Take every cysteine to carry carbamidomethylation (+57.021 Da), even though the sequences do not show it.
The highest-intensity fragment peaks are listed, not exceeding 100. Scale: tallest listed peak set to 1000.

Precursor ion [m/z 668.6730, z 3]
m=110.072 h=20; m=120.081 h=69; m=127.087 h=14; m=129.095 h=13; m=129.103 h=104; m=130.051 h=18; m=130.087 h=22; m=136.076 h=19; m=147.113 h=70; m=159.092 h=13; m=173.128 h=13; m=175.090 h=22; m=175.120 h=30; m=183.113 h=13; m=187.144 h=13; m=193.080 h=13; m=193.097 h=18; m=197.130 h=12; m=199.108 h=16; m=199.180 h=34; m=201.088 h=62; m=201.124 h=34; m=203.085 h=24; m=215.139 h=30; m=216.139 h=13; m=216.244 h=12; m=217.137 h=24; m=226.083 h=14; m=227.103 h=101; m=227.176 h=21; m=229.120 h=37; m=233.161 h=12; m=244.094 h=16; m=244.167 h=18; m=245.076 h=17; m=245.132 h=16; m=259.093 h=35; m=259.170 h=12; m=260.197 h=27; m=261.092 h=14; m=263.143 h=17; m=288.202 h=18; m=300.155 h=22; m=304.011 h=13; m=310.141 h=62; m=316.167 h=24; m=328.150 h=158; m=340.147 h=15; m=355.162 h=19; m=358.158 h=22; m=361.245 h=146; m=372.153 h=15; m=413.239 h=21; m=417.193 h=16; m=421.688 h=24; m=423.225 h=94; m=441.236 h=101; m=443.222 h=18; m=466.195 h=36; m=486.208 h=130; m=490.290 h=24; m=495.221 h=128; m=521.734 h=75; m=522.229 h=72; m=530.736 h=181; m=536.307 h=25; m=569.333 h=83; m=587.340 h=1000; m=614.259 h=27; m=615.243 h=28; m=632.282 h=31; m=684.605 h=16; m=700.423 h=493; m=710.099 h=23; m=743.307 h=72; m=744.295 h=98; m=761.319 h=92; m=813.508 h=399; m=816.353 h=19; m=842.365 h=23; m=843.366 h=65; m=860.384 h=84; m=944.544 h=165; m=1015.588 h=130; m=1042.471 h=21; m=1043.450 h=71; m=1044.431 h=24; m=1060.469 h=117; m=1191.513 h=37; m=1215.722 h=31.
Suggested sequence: QDKMEEVEAMLLPETLK
Chance of being right: 99%
Not ruled out: none
Modified residues: none
Chemical formula: C86H146N20O30S2
Calculated mass: 2002.9955 Da
Mass error: +0.8 ppm
Explained intensity: 87%
Peaks accounted for:
129.103 y1-H2O
130.087 y1-NH3
147.113 y1
175.090 int. AM-CO
187.144 int. TL-CO
197.130 int. TL-H2O
199.108 int. PE-CO
199.180 int. LL-CO
201.088 int. EA
201.124 int. EV-CO
203.085 int. AM
215.139 int. TL
217.137 int. ML-CO
226.083 b2-H2O
227.103 int. PE
227.176 int. LL
229.120 int. EV
244.094 b2
245.132 int. ML
259.093 int. EE
260.197 y2
261.092 int. ME
300.155 int. VEA
310.141 int. PET-H2O
328.150 int. PET
355.162 b3-NH3
361.245 y3
372.153 b6-H2O 2+
421.688 b7-H2O 2+
441.236 int. LPET
486.208 b4-NH3
490.290 y4
495.221 b8 2+
521.734 b9-H2O 2+
522.229 b9-NH3 2+
530.736 b9 2+
569.333 y5-H2O
587.340 y5
614.259 b5-H2O
615.243 b5-NH3
632.282 b5
700.423 y6
743.307 b6-H2O
744.295 b6-NH3
761.319 b6
813.508 y7
842.365 b7-H2O
843.366 b7-NH3
860.384 b7
944.544 y8
1015.588 y9
1042.471 b9-H2O
1043.450 b9-NH3
1060.469 b9
1191.513 b10

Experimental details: The biological material was derived from Homo sapiens. Peptides were fragmented with HCD.